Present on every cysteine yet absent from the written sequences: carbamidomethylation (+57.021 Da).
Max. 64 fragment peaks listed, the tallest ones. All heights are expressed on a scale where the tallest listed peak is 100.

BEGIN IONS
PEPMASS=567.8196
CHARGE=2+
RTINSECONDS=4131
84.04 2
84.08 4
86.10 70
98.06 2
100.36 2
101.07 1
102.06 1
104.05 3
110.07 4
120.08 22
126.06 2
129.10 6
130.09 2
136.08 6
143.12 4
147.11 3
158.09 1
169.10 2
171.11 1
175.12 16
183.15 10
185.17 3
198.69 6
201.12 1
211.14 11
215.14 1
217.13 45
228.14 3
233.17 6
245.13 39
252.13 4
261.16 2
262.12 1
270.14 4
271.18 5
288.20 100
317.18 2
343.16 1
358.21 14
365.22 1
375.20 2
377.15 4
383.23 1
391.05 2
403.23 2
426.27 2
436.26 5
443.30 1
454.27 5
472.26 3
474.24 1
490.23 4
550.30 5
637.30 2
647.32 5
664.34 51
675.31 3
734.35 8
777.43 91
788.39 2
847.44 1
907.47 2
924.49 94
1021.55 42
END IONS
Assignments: y1 +R at 175.12, y2 +I at 288.20, y3 +D at 403.23, y4 +F at 550.30, y5 +N at 664.34, y6 +I at 777.43, y7 +F at 924.49, y8 +P at 1021.55, b2 +IP at 211.14, b3 +F at 358.21, b7 at 847.44, y1-NH3 at 158.09, y2-NH3 at 271.18, y5-NH3 at 647.32, y7-NH3 at 907.47, a2 at 183.15, internal PF-CO at 217.13, internal IN at 228.14, internal FI-CO at 233.17, internal PF at 245.13, internal FI at 261.16, internal NF at 262.12, internal FIN at 375.20, internal NFD at 377.15, internal PFIN at 472.26, internal INFD at 490.23, internal PFINFD at 734.35, imm L/I at 86.10, imm F at 120.08
Top candidate: IPFINFDIR (99%)
Chemical formula: C55H83N13O13; Calculated mass: 1133.6233 Da; Precursor error: +1.2 ppm; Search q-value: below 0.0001; Protein match: Flagellar biosynthetic protein FliP (fliP, A0A0B7H260)

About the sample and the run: Enzymatic digestion was performed using trypsin. Instrument: Q Exactive.